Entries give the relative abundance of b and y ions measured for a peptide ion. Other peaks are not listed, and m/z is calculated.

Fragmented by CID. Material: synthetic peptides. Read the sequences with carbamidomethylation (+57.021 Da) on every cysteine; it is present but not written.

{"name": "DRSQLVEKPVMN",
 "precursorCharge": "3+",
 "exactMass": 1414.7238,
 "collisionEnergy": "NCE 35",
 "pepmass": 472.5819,
 "mzs": [133.06, 180.09, 244.12, 264.10, 272.14, 294.66, 300.66, 350.19, 359.17, 359.18, 363.17, 408.72, 414.71, 460.22, 465.26, 478.76, 487.23, 527.29, 529.29, 572.81, 576.82, 588.32, 600.31, 642.34, 650.86, 699.38, 717.36, 816.43, 828.42, 929.51, 956.52],
 "intensities": [5, 2, 105, 30, 8, 6, 56, 326, 51, 51, 5, 84, 145, 71, 66, 6, 50, 8, 109, 39, 170, 212, 243, 999, 9, 114, 347, 32, 69, 2, 1],
 "assignment": ["y(1)", "b(3)²⁺", "b(4)²⁺", "y(2)", "b(2)", "y(5)²⁺", "b(5)²⁺", "b(6)²⁺", "b(3)", "y(6)²⁺", "y(3)", "y(7)²⁺", "b(7)²⁺", "y(4)", "y(8)²⁺", "b(8)²⁺", "b(4)", "b(9)²⁺", "y(9)²⁺", "y(10)²⁺", "b(10)²⁺", "y(5)", "b(5)", "b(11)²⁺", "y(11)²⁺", "b(6)", "y(6)", "y(7)", "b(7)", "y(8)", "b(8)"]}

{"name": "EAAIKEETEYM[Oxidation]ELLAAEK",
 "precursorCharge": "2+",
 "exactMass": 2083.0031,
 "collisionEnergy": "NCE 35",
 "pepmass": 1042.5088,
 "mzs": [347.19, 385.21, 418.23, 501.24, 513.30, 531.31, 642.35, 644.40, 656.29, 657.32, 720.81, 721.84, 771.39, 773.44, 777.36, 786.36, 833.90, 850.41, 869.42, 872.44, 904.93, 920.48, 942.47, 969.46, 977.99, 1001.48, 1083.54, 1164.54, 1212.58, 1311.58, 1313.63, 1440.62, 1442.67, 1553.70, 1571.71, 1666.79, 1699.81, 1737.83, 1808.86, 1812.89, 1937.90, 1954.97],
 "intensities": [75, 57, 228, 5, 42, 139, 110, 125, 7, 14, 28, 6, 174, 113, 34, 6, 16, 426, 51, 75, 6, 131, 134, 51, 57, 999, 310, 72, 182, 25, 347, 51, 302, 132, 408, 105, 142, 88, 29, 4, 13, 1],
 "assignment": ["y(3)", "b(4)", "y(4)", "b(9)²⁺", "b(5)", "y(5)", "b(6)", "y(6)", "b(11)²⁺", "y(11)²⁺", "b(12)²⁺", "y(12)²⁺", "b(7)", "y(7)", "b(13)²⁺", "y(13)²⁺", "b(14)²⁺", "y(14)²⁺", "b(15)²⁺", "b(8)", "b(16)²⁺", "y(8)", "y(16)²⁺", "b(17)²⁺", "y(17)²⁺", "b(9)", "y(9)", "b(10)", "y(10)", "b(11)", "y(11)", "b(12)", "y(12)", "b(13)", "y(13)", "b(14)", "y(14)", "b(15)", "b(16)", "y(15)", "b(17)", "y(17)"]}

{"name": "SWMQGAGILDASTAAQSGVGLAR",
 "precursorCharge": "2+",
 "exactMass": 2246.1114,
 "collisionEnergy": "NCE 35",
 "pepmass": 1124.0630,
 "mzs": [359.24, 405.16, 416.26, 515.33, 533.22, 559.30, 572.35, 590.24, 594.82, 652.33, 659.38, 661.28, 718.30, 765.42, 787.44, 831.38, 857.96, 858.48, 921.99, 929.52, 944.47, 987.51, 1030.56, 1059.49, 1080.55, 1117.60, 1130.53, 1188.63, 1217.56, 1303.66, 1318.61, 1389.65, 1416.74, 1460.68, 1529.83, 1586.85, 1588.74, 1657.89, 1675.77, 1714.91, 1732.80, 1831.86, 1842.97, 1888.89, 1974.01],
 "intensities": [8, 15, 254, 56, 30, 15, 213, 44, 8, 30, 422, 82, 72, 22, 424, 276, 61, 687, 309, 380, 176, 257, 404, 221, 98, 305, 22, 496, 141, 716, 82, 201, 999, 127, 108, 433, 215, 116, 63, 224, 18, 173, 12, 21, 2],
 "assignment": ["y(3)", "b(3)", "y(4)", "y(5)", "b(4)", "y(12)²⁺", "y(6)", "b(5)", "y(13)²⁺", "y(14)²⁺", "y(7)", "b(6)", "b(7)", "y(16)²⁺", "y(8)", "b(8)", "y(19)²⁺", "y(9)", "y(20)²⁺", "y(10)", "b(9)", "y(21)²⁺", "y(11)", "b(10)", "y(22)²⁺", "y(12)", "b(11)", "y(13)", "b(12)", "y(14)", "b(13)", "b(14)", "y(15)", "b(15)", "y(16)", "y(17)", "b(16)", "y(18)", "b(17)", "y(19)", "b(18)", "b(19)", "y(20)", "b(20)", "y(21)"]}

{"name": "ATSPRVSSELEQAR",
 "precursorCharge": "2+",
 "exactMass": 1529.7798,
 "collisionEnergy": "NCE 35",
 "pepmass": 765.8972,
 "mzs": [246.16, 260.12, 357.18, 374.21, 458.23, 460.23, 503.26, 509.76, 513.28, 579.29, 612.35, 616.34, 636.34, 643.32, 678.84, 699.38, 730.38, 745.38, 786.41, 832.42, 915.45, 919.45, 1018.52, 1028.54, 1157.58, 1174.62, 1271.67, 1285.64, 1356.68, 1358.70],
 "intensities": [42, 56, 178, 210, 79, 152, 210, 65, 167, 408, 302, 999, 544, 304, 248, 254, 598, 393, 107, 284, 664, 626, 516, 456, 824, 20, 115, 183, 331, 9],
 "assignment": ["y(2)", "b(3)", "b(4)", "y(3)", "b(9)²⁺", "y(8)²⁺", "y(4)", "y(9)²⁺", "b(5)", "b(11)²⁺", "b(6)", "y(5)", "y(11)²⁺", "b(12)²⁺", "b(13)²⁺", "b(7)", "y(13)²⁺", "y(6)", "b(8)", "y(7)", "b(9)", "y(8)", "y(9)", "b(10)", "b(11)", "y(10)", "y(11)", "b(12)", "b(13)", "y(12)"]}

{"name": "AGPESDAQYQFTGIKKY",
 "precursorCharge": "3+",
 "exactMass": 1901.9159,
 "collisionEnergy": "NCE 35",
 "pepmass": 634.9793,
 "mzs": [182.08, 226.12, 276.18, 304.69, 310.18, 355.16, 355.22, 428.75, 438.27, 442.19, 492.78, 551.36, 557.22, 574.31, 608.38, 628.26, 638.34, 673.86, 709.42, 731.37, 756.32, 774.89, 797.38, 839.41, 856.49, 861.43, 887.94, 916.45, 919.38, 984.55, 1047.44, 1147.61, 1194.51, 1275.67, 1295.55, 1346.71, 1352.58, 1465.66],
 "intensities": [10, 18, 5, 5, 40, 80, 80, 18, 27, 39, 42, 15, 72, 130, 60, 14, 8, 361, 47, 333, 43, 999, 90, 498, 50, 136, 997, 187, 22, 22, 12, 9, 7, 1, 1, 1, 3, 8],
 "assignment": ["y(1)", "b(3)", "y(4)²⁺", "y(5)²⁺", "y(2)", "b(4)", "y(6)²⁺", "y(7)²⁺", "y(3)", "b(5)", "y(8)²⁺", "y(4)", "b(6)", "y(9)²⁺", "y(5)", "b(7)", "y(10)²⁺", "y(11)²⁺", "y(6)", "y(12)²⁺", "b(8)", "y(13)²⁺", "b(15)²⁺", "y(14)²⁺", "y(7)", "b(16)²⁺", "y(15)²⁺", "y(16)²⁺", "b(9)", "y(8)", "b(10)", "y(9)", "b(11)", "y(10)", "b(12)", "y(11)", "b(13)", "b(14)"]}

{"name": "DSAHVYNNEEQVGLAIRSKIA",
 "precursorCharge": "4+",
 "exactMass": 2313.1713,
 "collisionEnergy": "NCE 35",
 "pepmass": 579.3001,
 "mzs": [166.12, 192.13, 203.07, 203.14, 206.08, 253.50, 274.10, 291.20, 310.20, 331.23, 337.15, 343.23, 344.23, 385.91, 394.17, 411.16, 418.27, 428.93, 436.29, 451.19, 464.80, 471.94, 509.95, 510.23, 514.33, 515.71, 547.97, 574.37, 578.36, 580.24, 602.32, 635.35, 642.89, 644.27, 673.29, 687.45, 693.80, 707.41, 722.31, 733.72, 742.38, 758.49, 764.43, 787.34, 814.37, 821.45, 870.91, 871.57, 901.38, 928.59, 952.52, 992.48, 1027.66, 1030.42, 1056.53, 1056.56, 1159.47, 1284.76, 1287.52],
 "intensities": [2, 2, 24, 24, 1, 16, 7, 6, 15, 14, 22, 20, 23, 88, 83, 40, 20, 46, 49, 191, 999, 46, 176, 176, 659, 758, 147, 5, 5, 4, 44, 148, 812, 299, 195, 124, 236, 290, 47, 67, 183, 70, 165, 170, 48, 30, 14, 28, 71, 137, 8, 6, 9, 56, 3, 3, 16, 1, 2],
 "assignment": ["y(3)²⁺", "y(5)³⁺", "b(2)", "y(2)", "b(4)²⁺", "y(7)³⁺", "b(3)", "y(8)³⁺", "y(9)³⁺", "y(3)", "b(6)²⁺", "y(10)³⁺", "y(6)²⁺", "y(11)³⁺", "b(7)²⁺", "b(4)", "y(4)", "y(12)³⁺", "y(8)²⁺", "b(8)²⁺", "y(9)²⁺", "y(13)³⁺", "y(14)³⁺", "b(5)", "y(10)²⁺", "b(9)²⁺", "y(15)³⁺", "y(5)", "y(11)²⁺", "b(10)²⁺", "y(16)³⁺", "y(17)³⁺", "y(12)²⁺", "b(11)²⁺", "b(6)", "y(6)", "b(12)²⁺", "y(13)²⁺", "b(13)²⁺", "y(20)³⁺", "b(20)³⁺", "y(7)", "y(14)²⁺", "b(7)", "b(15)²⁺", "y(15)²⁺", "b(16)²⁺", "y(8)", "b(8)", "y(9)", "y(17)²⁺", "b(18)²⁺", "y(10)", "b(9)", "b(19)²⁺", "y(19)²⁺", "b(10)", "y(12)", "b(11)"]}

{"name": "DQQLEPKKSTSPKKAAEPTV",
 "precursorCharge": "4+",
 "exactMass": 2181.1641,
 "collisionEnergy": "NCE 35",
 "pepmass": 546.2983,
 "mzs": [219.13, 244.09, 281.84, 314.19, 316.19, 323.18, 343.20, 358.20, 372.15, 376.88, 414.88, 420.22, 422.25, 445.23, 447.23, 448.59, 470.78, 484.26, 485.24, 491.29, 514.29, 516.27, 523.64, 566.65, 578.30, 579.99, 587.30, 604.35, 608.33, 614.28, 621.82, 623.00, 655.35, 672.38, 689.04, 689.72, 711.33, 715.40, 734.39, 736.43, 784.95, 798.44, 833.96, 839.43, 843.49, 849.48, 869.48, 934.00, 940.55, 982.53, 1027.58, 1242.63],
 "intensities": [23, 175, 2, 1, 67, 2, 2, 3, 49, 3, 32, 7, 11, 61, 23, 24, 37, 87, 80, 32, 76, 37, 285, 14, 13, 47, 21, 538, 257, 94, 35, 250, 95, 88, 41, 999, 15, 16, 32, 13, 47, 6, 3, 6, 5, 19, 2, 14, 3, 2, 1, 1],
 "assignment": ["y(2)", "b(2)", "y(8)³⁺", "y(9)³⁺", "y(3)", "b(8)³⁺", "y(10)³⁺", "y(7)²⁺", "b(3)", "y(11)³⁺", "b(11)³⁺", "b(7)²⁺", "y(8)²⁺", "y(4)", "b(12)³⁺", "y(13)³⁺", "y(9)²⁺", "b(8)²⁺", "b(4)", "y(14)³⁺", "y(10)²⁺", "y(5)", "y(15)³⁺", "y(16)³⁺", "b(10)²⁺", "b(16)³⁺", "y(6)", "y(17)³⁺", "y(12)²⁺", "b(5)", "b(11)²⁺", "b(17)³⁺", "b(18)³⁺", "y(13)²⁺", "b(19)³⁺", "y(19)³⁺", "b(6)", "y(7)", "b(13)²⁺", "y(14)²⁺", "y(15)²⁺", "b(14)²⁺", "b(15)²⁺", "b(7)", "y(8)", "y(16)²⁺", "b(16)²⁺", "b(17)²⁺", "y(9)", "b(18)²⁺", "y(10)", "b(11)"]}

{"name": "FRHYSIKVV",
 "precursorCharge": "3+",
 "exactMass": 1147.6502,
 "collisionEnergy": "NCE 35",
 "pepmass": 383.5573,
 "mzs": [118.09, 173.13, 217.15, 221.12, 229.67, 273.19, 302.65, 304.18, 345.25, 346.17, 354.72, 402.71, 423.25, 441.24, 458.33, 466.76, 501.30, 516.29, 545.37, 604.30, 691.33, 708.43, 804.42, 932.51],
 "intensities": [68, 5, 25, 33, 3, 4, 53, 23, 41, 101, 122, 129, 31, 170, 71, 126, 13, 999, 81, 6, 9, 12, 38, 2],
 "assignment": ["y(1)", "y(3)²⁺", "y(2)", "b(3)²⁺", "y(4)²⁺", "y(5)²⁺", "b(4)²⁺", "b(2)", "y(3)", "b(5)²⁺", "y(6)²⁺", "b(6)²⁺", "y(7)²⁺", "b(3)", "y(4)", "b(7)²⁺", "y(8)²⁺", "b(8)²⁺", "y(5)", "b(4)", "b(5)", "y(6)", "b(6)", "b(7)"]}

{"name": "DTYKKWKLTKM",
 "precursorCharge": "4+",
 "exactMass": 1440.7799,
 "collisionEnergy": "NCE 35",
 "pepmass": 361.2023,
 "mzs": [150.06, 190.10, 207.46, 217.08, 246.65, 254.62, 269.49, 278.15, 310.69, 312.19, 354.89, 355.20, 379.20, 380.15, 403.73, 409.24, 442.92, 467.78, 475.76, 492.29, 508.24, 531.83, 532.30, 582.82, 613.36, 620.38, 636.34, 806.46, 822.41, 934.55],
 "intensities": [26, 8, 2, 52, 45, 8, 5, 16, 7, 32, 10, 10, 51, 11, 171, 999, 517, 34, 53, 36, 3, 32, 32, 8, 7, 5, 4, 2, 1, 1],
 "assignment": ["y(1)", "y(3)²⁺", "y(5)³⁺", "b(2)", "y(4)²⁺", "b(4)²⁺", "y(6)³⁺", "y(2)", "y(5)²⁺", "y(7)³⁺", "y(8)³⁺", "b(8)³⁺", "y(3)", "b(3)", "y(6)²⁺", "y(9)³⁺", "y(10)³⁺", "y(7)²⁺", "b(7)²⁺", "y(4)", "b(4)", "y(8)²⁺", "b(8)²⁺", "b(9)²⁺", "y(9)²⁺", "y(5)", "b(5)", "y(6)", "b(6)", "y(7)"]}

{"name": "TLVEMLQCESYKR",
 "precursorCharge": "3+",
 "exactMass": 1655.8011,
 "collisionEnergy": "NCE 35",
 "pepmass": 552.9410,
 "mzs": [175.12, 215.14, 233.64, 277.16, 303.21, 314.21, 341.68, 421.69, 443.25, 466.28, 542.27, 553.31, 574.29, 607.79, 672.31, 682.35, 687.37, 721.84, 741.85, 778.38, 815.43, 842.38, 970.44, 975.46, 1083.53, 1104.51, 1191.54, 1214.57, 1354.60],
 "intensities": [1, 75, 1, 2, 1, 17, 1, 10, 7, 2, 33, 1, 5, 40, 138, 2, 5, 999, 3, 14, 1, 1, 1, 1, 1, 1, 1, 1, 1],
 "assignment": ["y(1)", "b(2)", "y(3)²⁺", "y(4)²⁺", "y(2)", "b(3)", "y(5)²⁺", "y(6)²⁺", "b(4)", "y(3)", "y(8)²⁺", "y(4)", "b(5)", "y(9)²⁺", "y(10)²⁺", "y(5)", "b(6)", "y(11)²⁺", "b(12)²⁺", "y(12)²⁺", "b(7)", "y(6)", "y(7)", "b(8)", "y(8)", "b(9)", "b(10)", "y(9)", "b(11)"]}

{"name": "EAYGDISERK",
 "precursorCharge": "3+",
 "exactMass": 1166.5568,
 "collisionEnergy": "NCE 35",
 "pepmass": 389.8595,
 "mzs": [147.11, 152.11, 201.09, 216.63, 260.15, 303.21, 316.69, 364.15, 374.20, 402.71, 432.26, 484.25, 519.29, 536.20, 632.37, 804.42, 865.36],
 "intensities": [1, 2, 3, 3, 23, 2, 128, 1, 76, 999, 1, 511, 7, 5, 3, 1, 1],
 "assignment": ["y(1)", "y(2)²⁺", "b(2)", "y(3)²⁺", "y(4)²⁺", "y(2)", "y(5)²⁺", "b(3)", "y(6)²⁺", "y(7)²⁺", "y(3)", "y(8)²⁺", "y(4)", "b(5)", "y(5)", "y(7)", "b(8)"]}

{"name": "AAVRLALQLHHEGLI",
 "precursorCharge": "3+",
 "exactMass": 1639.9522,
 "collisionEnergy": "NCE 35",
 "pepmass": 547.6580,
 "mzs": [242.15, 245.19, 256.17, 291.69, 302.21, 348.23, 353.19, 398.25, 409.73, 412.26, 431.25, 468.80, 473.76, 511.34, 530.30, 537.33, 565.82, 568.31, 582.37, 605.86, 670.38, 695.46, 698.89, 705.37, 749.95, 755.44, 785.46, 818.45, 823.51, 936.60, 946.51, 1059.59, 1073.66, 1130.63, 1210.72],
 "intensities": [6, 16, 2, 5, 5, 9, 10, 16, 20, 25, 9, 16, 19, 25, 58, 22, 3, 26, 36, 108, 61, 45, 343, 56, 18, 999, 6, 44, 42, 23, 8, 2, 20, 1, 1],
 "assignment": ["b(3)", "y(2)", "b(5)²⁺", "b(6)²⁺", "y(3)", "b(7)²⁺", "y(6)²⁺", "b(4)", "y(7)²⁺", "b(8)²⁺", "y(4)", "b(9)²⁺", "y(8)²⁺", "b(5)", "y(9)²⁺", "b(10)²⁺", "y(10)²⁺", "y(5)", "b(6)", "b(11)²⁺", "b(12)²⁺", "b(7)", "b(13)²⁺", "y(6)", "y(13)²⁺", "b(14)²⁺", "y(14)²⁺", "y(7)", "b(8)", "b(9)", "y(8)", "y(9)", "b(10)", "y(10)", "b(11)"]}

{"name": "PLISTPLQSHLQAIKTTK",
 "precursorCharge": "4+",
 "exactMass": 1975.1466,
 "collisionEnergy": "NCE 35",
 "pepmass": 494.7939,
 "mzs": [147.11, 175.11, 197.47, 211.14, 221.15, 239.16, 248.16, 301.53, 324.23, 331.22, 347.21, 349.21, 376.22, 395.25, 411.26, 418.91, 451.79, 456.61, 477.30, 488.96, 512.31, 522.64, 543.32, 551.65, 563.83, 577.01, 589.34, 590.39, 594.34, 609.36, 610.69, 627.86, 658.37, 661.42, 684.40, 693.89, 722.44, 732.93, 750.43, 783.45, 789.48, 814.48, 826.97, 850.50, 883.51, 902.57, 937.54, 1039.63, 1074.59, 1126.66, 1254.72],
 "intensities": [8, 2, 4, 365, 3, 18, 10, 3, 125, 22, 32, 37, 36, 19, 38, 49, 92, 16, 153, 77, 170, 372, 7, 168, 563, 4, 552, 267, 16, 92, 80, 681, 28, 65, 241, 72, 20, 999, 18, 286, 36, 8, 466, 7, 9, 14, 2, 2, 1, 3, 1],
 "assignment": ["y(1)", "y(3)²⁺", "y(5)³⁺", "b(2)", "y(6)³⁺", "y(4)²⁺", "y(2)", "y(8)³⁺", "b(3)", "y(6)²⁺", "y(9)³⁺", "y(3)", "y(10)³⁺", "y(7)²⁺", "b(4)", "y(11)³⁺", "y(8)²⁺", "y(12)³⁺", "y(4)", "y(13)³⁺", "b(5)", "y(14)³⁺", "b(15)³⁺", "y(15)³⁺", "y(10)²⁺", "b(16)³⁺", "y(16)³⁺", "y(5)", "b(11)²⁺", "b(6)", "b(17)³⁺", "y(11)²⁺", "b(12)²⁺", "y(6)", "y(12)²⁺", "b(13)²⁺", "b(7)", "y(13)²⁺", "b(14)²⁺", "y(14)²⁺", "y(7)", "b(15)²⁺", "y(15)²⁺", "b(8)", "y(16)²⁺", "y(8)", "b(9)", "y(9)", "b(10)", "y(10)", "y(11)"]}